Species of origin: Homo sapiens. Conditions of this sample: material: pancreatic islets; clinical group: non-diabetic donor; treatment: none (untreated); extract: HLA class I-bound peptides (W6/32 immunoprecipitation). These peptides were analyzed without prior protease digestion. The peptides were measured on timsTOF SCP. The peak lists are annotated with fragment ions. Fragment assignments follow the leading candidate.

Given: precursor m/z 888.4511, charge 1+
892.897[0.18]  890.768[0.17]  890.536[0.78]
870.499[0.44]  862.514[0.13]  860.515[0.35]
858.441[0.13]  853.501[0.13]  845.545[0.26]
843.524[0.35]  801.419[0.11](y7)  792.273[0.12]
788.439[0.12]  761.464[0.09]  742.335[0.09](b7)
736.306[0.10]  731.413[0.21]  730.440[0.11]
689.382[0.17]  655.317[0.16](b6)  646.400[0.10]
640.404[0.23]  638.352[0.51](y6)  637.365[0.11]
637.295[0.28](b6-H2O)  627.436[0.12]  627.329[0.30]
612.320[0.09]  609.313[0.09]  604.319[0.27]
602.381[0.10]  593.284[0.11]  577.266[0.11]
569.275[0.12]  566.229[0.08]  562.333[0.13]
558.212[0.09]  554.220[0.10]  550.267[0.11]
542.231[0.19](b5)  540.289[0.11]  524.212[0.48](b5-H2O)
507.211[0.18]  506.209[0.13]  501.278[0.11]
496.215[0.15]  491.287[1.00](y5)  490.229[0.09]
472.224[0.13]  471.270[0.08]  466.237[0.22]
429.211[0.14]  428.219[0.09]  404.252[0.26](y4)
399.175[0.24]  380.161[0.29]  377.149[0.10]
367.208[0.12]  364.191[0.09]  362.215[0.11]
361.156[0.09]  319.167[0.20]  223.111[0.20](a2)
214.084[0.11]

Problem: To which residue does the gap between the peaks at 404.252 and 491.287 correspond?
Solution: Taking the difference yields 87.035, in agreement with serine (S), residue mass 87.032.

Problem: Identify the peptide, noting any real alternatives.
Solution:
#1 SYFSGLSK (99%)